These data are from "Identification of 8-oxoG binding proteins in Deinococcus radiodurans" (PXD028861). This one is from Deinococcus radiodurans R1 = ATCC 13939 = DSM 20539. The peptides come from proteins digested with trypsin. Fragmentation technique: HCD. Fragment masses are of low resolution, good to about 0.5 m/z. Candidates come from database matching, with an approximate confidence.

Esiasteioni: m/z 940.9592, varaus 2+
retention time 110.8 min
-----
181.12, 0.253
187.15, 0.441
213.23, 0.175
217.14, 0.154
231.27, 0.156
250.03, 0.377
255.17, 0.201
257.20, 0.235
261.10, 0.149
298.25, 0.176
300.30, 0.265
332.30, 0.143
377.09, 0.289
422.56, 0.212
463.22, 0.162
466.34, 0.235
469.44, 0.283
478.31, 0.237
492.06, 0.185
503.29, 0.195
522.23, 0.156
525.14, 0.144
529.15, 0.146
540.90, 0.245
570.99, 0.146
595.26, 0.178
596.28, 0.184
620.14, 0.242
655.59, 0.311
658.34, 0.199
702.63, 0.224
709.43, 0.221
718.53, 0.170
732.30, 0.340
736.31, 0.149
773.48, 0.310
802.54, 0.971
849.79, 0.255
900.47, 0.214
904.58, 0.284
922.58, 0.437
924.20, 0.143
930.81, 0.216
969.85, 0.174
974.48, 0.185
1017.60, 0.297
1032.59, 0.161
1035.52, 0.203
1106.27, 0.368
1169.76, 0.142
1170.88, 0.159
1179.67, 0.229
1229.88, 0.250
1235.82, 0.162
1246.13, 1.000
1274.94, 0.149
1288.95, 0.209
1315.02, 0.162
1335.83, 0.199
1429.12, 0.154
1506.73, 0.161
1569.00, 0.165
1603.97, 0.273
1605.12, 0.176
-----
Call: NYPFNPLWIMSQSGAR
Confidence in the match: good
Formula: C86H125N23O23S; Matched intensity: 20%; Backbone bonds with an ion: 3 of 15; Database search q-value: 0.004; Source protein: DNA-directed RNA polymerase subunit beta' (rpoC, Q9RVW0); Location: 1032-1047
Interpreted peaks:
| m/z | ion |
|---|---|
| 718.53 | y7-H2O |
| 802.54 | y14^2 |
| 849.79 | y8 |
| 1032.59 | b8 |
| 1246.13 | y11 |
| 1603.97 | y14 |
| 1605.12 | y14+i |